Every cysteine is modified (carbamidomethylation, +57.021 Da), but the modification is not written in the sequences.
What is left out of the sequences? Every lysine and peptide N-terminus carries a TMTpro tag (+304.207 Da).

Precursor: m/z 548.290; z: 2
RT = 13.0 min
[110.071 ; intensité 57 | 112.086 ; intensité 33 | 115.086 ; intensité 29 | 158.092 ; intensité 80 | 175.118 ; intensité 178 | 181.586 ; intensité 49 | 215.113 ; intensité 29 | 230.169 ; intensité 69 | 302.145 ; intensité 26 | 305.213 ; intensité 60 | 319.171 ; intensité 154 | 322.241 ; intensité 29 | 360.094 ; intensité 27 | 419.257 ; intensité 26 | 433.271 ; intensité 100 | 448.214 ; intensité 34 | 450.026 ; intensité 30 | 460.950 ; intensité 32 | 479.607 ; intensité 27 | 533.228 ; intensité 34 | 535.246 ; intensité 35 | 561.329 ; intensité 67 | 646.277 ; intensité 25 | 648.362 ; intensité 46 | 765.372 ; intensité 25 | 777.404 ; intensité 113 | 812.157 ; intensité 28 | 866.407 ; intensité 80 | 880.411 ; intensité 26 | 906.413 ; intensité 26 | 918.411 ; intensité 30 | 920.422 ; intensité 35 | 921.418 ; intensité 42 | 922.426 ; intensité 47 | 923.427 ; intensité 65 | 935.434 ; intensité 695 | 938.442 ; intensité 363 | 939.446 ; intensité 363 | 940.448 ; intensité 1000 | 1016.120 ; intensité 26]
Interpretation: QQSESGR (99%)
Mods: only the fixed ones | Chemical formula: C37[13C]7H75N13[15N]2O17 | Monoisotopic mass: 1094.5641 Da | Neutral mass: 1094.565 Da | Residues the ladder does not order: S5-G6
Fragment matches:
* 112.086 = Imm-R-17
* 158.092 = y1-17
* 175.118 = y1
* 215.113 = y2-17
* 302.145 = y3-17
* 305.213 = intact tag
* 319.171 = y3
* 433.271 = b1
* 448.214 = y4
* 535.246 = y5
* 561.329 = b2
* 646.277 = y6-17
* 648.362 = b3
* 777.404 = b4

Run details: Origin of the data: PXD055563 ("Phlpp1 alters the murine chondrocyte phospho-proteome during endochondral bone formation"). Sample species: Mus musculus. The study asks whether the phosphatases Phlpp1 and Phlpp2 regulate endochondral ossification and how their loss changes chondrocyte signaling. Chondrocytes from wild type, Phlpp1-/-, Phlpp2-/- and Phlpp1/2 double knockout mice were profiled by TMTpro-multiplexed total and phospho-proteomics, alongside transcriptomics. Experimental condition: material: chondrocytes; extract: total protein (unenriched); fraction: 11. Digest: trypsin. The spectra were recorded on Orbitrap Fusion Lumos.